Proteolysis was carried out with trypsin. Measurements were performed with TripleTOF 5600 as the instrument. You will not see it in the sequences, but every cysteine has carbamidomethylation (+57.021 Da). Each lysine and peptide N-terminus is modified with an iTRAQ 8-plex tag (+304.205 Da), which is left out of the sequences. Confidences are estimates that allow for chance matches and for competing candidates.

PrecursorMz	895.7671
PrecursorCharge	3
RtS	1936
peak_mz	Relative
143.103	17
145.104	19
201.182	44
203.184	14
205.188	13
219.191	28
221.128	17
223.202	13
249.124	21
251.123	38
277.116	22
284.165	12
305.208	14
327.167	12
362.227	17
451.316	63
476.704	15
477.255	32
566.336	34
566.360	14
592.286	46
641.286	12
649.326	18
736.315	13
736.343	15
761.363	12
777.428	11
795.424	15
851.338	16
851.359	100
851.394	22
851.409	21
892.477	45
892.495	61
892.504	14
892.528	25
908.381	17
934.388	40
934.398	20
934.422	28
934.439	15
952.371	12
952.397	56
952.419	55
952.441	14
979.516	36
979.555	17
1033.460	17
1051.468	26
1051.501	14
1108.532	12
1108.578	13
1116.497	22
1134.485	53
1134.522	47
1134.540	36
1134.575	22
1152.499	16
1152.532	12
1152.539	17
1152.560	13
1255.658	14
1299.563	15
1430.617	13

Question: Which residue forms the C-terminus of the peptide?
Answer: Lysine (K)

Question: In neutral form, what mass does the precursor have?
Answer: A neutral mass of 2684.279 Da follows from (m/z − 1.00728) × 3.

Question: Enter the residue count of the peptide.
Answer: A total of 19 residues.

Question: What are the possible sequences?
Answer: GDDGSDTVTFMFESPTQDK (high)

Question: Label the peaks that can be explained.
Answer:
327.17	internal PTQ
362.23	b1
451.32	y1
477.26	b2
566.34	y2
592.29	b3
736.34	b5
777.43	y4-H2O
851.36	b6
892.50	y5
934.40	b7-H2O
952.42	b7
979.56	y6
1033.46	b8-H2O
1051.47	b8
1108.58	y7
1134.52	b9-H2O
1152.53	b9
1255.66	y8
1430.62	b11

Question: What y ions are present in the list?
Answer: y1, y2, y5, y6, y7 and y8.

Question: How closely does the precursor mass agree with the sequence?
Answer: m/z calculated: 895.7652. Resulting error: +2.1 ppm.